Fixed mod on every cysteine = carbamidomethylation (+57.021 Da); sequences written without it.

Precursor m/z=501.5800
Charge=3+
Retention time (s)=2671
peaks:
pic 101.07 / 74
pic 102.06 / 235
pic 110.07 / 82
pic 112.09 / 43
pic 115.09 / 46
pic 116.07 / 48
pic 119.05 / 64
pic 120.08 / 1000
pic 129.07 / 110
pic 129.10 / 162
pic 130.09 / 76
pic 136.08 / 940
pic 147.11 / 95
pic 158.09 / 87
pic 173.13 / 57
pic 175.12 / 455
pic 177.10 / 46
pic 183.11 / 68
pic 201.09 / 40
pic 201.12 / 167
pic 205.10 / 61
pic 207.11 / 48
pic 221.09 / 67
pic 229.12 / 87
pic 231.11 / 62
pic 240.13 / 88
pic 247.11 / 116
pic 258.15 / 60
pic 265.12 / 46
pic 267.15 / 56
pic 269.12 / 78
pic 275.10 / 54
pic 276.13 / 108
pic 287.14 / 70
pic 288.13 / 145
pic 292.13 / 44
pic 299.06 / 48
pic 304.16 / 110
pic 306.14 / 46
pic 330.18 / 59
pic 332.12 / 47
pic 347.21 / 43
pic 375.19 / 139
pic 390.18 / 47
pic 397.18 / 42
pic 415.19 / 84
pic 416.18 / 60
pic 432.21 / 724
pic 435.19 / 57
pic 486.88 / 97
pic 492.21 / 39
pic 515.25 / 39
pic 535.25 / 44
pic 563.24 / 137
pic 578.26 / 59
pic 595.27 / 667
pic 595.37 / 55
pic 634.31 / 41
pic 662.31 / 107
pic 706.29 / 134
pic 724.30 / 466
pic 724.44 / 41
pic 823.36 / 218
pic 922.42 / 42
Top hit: AGFFGTVVEYGAER, 0.90
PTMs: none
Monoisotopic mass: 1501.7201 Da
Protein: DnaJ homolog subfamily C member 11 (DNAJC11, Q9NVH1)
Position in protein: 328-341
Order not shown by the fragments: A1-G2, F4-G11
Assignments: [(175.12, "y1+ +R"), (304.16, "y2+ +E"), (375.19, "y3+ +A"), (129.07, "b2+ +AG"), (276.13, "b3+ +F"), (158.09, "y1-NH3+"), (287.14, "y2-NH3+"), (415.19, "y4-NH3+"), (578.26, "y5-NH3+"), (101.07, "a2+"), (240.13, "int. GTV-H2O"), (258.15, "int. GTV"), (288.13, "int. FGT-H2O"), (292.13, "int. YGA"), (306.14, "int. FGT"), (102.06, "imm. E"), (112.09, "imm. R-NH3"), (120.08, "imm. F"), (136.08, "imm. Y")]

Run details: The specimen is from Homo sapiens. Protease: trypsin. The peptide ions were fragmented by HCD.